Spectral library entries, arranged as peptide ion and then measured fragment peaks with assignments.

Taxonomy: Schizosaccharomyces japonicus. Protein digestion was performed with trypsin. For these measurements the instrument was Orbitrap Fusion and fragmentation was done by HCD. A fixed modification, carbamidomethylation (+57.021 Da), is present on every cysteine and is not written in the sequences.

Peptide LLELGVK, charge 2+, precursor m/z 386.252
101.827|6
101.835|7
102.512|5
102.601|6
109.763|7
113.247|6
125.320|7
142.544|8
147.113|11 "y_1"
161.611|8
173.464|51
173.483|49
199.182|47 "a_2"
208.141|9
227.176|10 "b_2"
272.013|13
297.992|14
300.156|17 "int(ELG)"
303.204|18 "y_3"
316.005|44
322.991|10
353.219|17
416.287|39 "y_4"
483.928|12
512.312|12
527.322|26 "y_5-H2O"
528.333|15
545.333|100 "y_5"
658.418|95 "y_6"
Confidence in the match: very high, 98%

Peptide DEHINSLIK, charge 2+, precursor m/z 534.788
104.030|10
113.421|10
120.080|11
129.102|27 "y_1-H2O"
130.085|12 "y_1-NH3"
147.113|44 "y_1"
173.466|100
173.484|79
190.677|13
217.082|17 "a_2"
234.146|17
243.371|13
260.197|57 "y_2"
276.134|93
317.395|16
361.224|54
382.136|25 "b_3"
389.219|40
407.269|24
412.754|56 "y_7²⁺"
436.257|18
468.270|17 "y_8-H2O²⁺"
477.787|18
516.292|20
517.319|20
574.358|36 "y_5"
615.335|23
687.446|54 "y_6"
696.297|34 "b_6"
697.310|17
771.424|37
809.376|24 "b_7"
Confidence in the match: very high, 99%

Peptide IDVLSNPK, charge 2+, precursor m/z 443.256
100.111|1
102.609|1
103.468|1
113.976|1
120.520|1
126.652|2
131.915|2
138.802|1
147.113|3 "y_1"
160.473|2
167.081|2
173.473|15
183.113|8
184.474|2
185.164|2 "int(VL-CO)"
187.108|2 "int(DV-CO)"
195.076|3
201.123|17 "a_2"
213.159|3 "int(VL)"
213.257|2
215.104|3 "int(DV)"
226.154|3 "y_2-H2O"
226.340|2
229.118|28 "b_2"
239.863|2
244.166|25 "y_2"
259.075|3
282.184|3
328.187|9 "b_3"
341.181|4 "y_3-NH3"
358.208|9 "y_3"
414.234|3 "int(VLSN)"
415.222|2 "int(DVLS)"
428.214|7 "y_4-NH3"
445.241|39 "y_4"
496.242|3
511.252|3
541.306|2
547.312|2
558.325|56 "y_5"
609.324|5
657.394|74 "y_6"
741.424|2
755.403|3
759.440|7
772.421|100 "y_7"
772.581|4
Confidence in the match: very high, 99%